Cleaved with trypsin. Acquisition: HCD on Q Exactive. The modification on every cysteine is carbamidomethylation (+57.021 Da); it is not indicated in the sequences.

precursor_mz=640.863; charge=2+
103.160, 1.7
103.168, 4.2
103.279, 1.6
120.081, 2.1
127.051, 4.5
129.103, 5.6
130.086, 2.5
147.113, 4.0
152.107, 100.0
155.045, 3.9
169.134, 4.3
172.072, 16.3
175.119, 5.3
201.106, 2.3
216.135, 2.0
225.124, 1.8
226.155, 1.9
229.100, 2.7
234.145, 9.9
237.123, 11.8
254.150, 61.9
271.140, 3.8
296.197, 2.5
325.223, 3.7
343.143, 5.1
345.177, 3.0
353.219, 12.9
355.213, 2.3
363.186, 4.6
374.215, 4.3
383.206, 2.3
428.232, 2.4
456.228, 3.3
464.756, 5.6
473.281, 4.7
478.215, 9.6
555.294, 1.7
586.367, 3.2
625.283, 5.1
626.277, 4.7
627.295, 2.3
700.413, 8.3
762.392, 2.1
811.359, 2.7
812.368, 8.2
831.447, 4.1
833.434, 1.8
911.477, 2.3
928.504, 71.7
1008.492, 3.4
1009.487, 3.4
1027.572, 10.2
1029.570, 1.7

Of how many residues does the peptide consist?
11 residues.

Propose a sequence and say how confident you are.
GK[Crotonyl]VPMNIVAQR
Match confidence: confident, 99%

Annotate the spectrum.
y1 (175.119), int PM-CO (201.106), a2 (226.155), int PM (229.100), b2-NH3 (237.123), b2 (254.150), int K[Crotonyl]V (296.197), a3 (325.223), int PMN (343.143), b3 (353.219), y3 (374.215), int PMNI (456.228), y8^2 (464.756), y4 (473.281), int PMNIV (555.294), y5 (586.367), y6 (700.413), y7 (831.447), y8-NH3 (911.477), y8 (928.504), y9 (1027.572)

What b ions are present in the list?
b2 and b3.

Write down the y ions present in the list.
y1, y3, y4, y5, y6, y7, y8 and y9.

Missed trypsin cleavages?
Zero.

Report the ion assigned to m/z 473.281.
Assignment for m/z 473.281: y4, i.e. the last 4 residues (VAQR), charge 1+.